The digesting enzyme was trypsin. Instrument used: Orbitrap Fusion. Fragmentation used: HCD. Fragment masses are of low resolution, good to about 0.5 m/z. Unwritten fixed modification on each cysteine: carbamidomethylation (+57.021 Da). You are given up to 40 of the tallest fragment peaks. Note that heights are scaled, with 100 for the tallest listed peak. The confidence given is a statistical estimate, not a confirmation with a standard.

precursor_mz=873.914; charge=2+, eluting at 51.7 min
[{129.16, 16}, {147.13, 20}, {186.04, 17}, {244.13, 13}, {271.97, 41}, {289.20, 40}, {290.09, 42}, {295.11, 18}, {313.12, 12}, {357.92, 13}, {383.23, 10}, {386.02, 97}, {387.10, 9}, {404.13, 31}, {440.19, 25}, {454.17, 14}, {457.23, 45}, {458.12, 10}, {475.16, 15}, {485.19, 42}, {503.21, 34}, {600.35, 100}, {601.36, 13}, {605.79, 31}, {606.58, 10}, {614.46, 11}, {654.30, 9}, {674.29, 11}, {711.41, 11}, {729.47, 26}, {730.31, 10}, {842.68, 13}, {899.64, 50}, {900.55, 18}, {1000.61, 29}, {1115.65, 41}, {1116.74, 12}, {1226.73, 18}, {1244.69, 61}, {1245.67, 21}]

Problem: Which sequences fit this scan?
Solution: ECNVEDTGLEPTIAAK - 99%

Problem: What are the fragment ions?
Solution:
| m/z | ion |
|---|---|
| 147.13 | y1 |
| 289.20 | y3 |
| 600.35 | y6 |
| 729.47 | y7 |
| 842.68 | y8 |
| 899.64 | y9 |
| 1000.61 | y10 |
| 1115.65 | y11 |
| 1244.69 | y12 |
| 290.09 | b2 |
| 404.13 | b3 |
| 503.21 | b4 |
| 129.16 | y1-H2O |
| 711.41 | y7-H2O |
| 1226.73 | y12-H2O |
| 485.19 | b4-H2O |
| 475.16 | a4 |
| 601.36 | y6 M+1 |
| 900.55 | y9 M+1 |
| 1116.74 | y11 M+1 |
| 1245.67 | y12 M+1 |

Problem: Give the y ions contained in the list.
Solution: y1, y3, y6, y7, y8, y9, y10, y11 and y12.

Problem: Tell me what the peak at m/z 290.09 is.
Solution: The ion b2 accounts for m/z 290.09: the first 2 residues (EC), charge 1+.

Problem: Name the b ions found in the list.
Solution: b2, b3 and b4.